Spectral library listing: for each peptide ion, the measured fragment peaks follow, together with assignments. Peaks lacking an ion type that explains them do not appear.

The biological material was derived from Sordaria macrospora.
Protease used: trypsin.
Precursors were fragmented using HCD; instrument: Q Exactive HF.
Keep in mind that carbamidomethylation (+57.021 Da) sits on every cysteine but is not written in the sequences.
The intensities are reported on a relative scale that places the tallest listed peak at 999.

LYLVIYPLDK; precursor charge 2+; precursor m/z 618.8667
86.097 511 immonium L/I
129.102 44 y1-H2O
130.087 26 y1-NH3
136.076 963 immonium Y
147.113 26 y1
183.149 97 int(PL-CO)
185.165 225 int(LV-CO)
211.145 84 int(PL)
213.160 197 int(LV)
249.160 987 a2
261.124 36 int(YP)
262.140 183 y2
277.155 776 b2
326.171 167 int(PLD)
326.244 78 int(LVI)
374.208 30 int(IYP)
375.224 33 y3
376.224 43 int(YLV)
390.239 179 b3
454.266 72 y4-H2O
472.277 999 y4
489.235 61 int(YPLD)
489.307 29 b4
635.340 283 y5
748.426 288 y6
847.492 194 y7
960.582 180 y8
Estimated confidence: confident, 99%

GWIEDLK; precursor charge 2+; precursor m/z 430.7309
84.082 175 immonium K-NH3
86.097 861 immonium L/I
129.103 319 y1-H2O
130.087 147 y1-NH3
147.113 342 y1
159.093 97 immonium W
215.139 52 int(IE-CO)
216.114 999 a2
242.186 92 y2-H2O
243.136 105 int(IE)
244.109 748 b2
245.077 40 int(ED)
260.198 748 y2
358.161 575 int(IED)
375.225 258 y3
486.261 54 y4-H2O
504.268 212 y4
617.351 458 y5
Estimated confidence: confident, 99%